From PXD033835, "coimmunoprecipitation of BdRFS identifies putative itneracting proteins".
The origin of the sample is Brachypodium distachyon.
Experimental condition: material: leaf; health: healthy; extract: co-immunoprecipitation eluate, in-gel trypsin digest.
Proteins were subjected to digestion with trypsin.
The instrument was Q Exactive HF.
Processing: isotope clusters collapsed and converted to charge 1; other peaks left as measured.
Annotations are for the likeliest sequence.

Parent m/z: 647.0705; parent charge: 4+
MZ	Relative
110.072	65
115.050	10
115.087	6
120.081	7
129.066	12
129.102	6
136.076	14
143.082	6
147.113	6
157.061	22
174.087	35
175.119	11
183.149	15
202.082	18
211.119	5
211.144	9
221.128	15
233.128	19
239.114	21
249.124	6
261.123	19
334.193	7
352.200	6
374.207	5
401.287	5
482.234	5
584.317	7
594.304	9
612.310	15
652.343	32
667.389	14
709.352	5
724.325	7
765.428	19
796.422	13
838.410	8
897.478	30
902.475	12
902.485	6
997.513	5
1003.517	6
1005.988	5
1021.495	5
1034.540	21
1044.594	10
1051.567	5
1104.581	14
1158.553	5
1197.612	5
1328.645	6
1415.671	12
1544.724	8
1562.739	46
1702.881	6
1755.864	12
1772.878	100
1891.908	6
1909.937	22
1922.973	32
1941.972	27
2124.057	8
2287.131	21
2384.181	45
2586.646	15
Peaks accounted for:
mz,ion
110.072,imm. H
120.081,imm. F
136.076,imm. Y
174.087,a(2)
175.119,y(1)
183.149,int(PI-CO)
202.082,b(2)
211.119,int(TH-CO)
211.144,int(PI)
233.128,int(PY-CO)
239.114,int(TH)
261.123,int(PY)
334.193,y(5)++
352.200,int(LTH)
374.207,int(PYL)
401.287,y(3)
612.310,int(PYLTH)
667.389,y(5)
796.422,y(6)
838.410,y(13)++
897.478,y(7)
1005.988,y(16)++
1034.540,y(8)
1197.612,y(9)
1328.645,y(10)
1415.671,y(11)
1544.724,y(12)-H2O
1562.739,y(12)
1755.864,y(14)-NH3
1772.878,y(14)
1891.908,y(15)-H2O
1909.937,y(15)
2124.057,y(17)
2287.131,y(18)
2384.181,y(19)
Proposed sequence: NSPYLTHPIFSMYHTEHELLR [99%]
Monoisotopic mass: 2584.2533 Da
Cleavages seen: 17 of 20
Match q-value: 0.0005
From protein: Glycine cleavage system P protein (LOC100845191, I1HQW3)
Residues: 528-548
Species: Brachypodium distachyon
Measured neutral mass: 2584.253 Da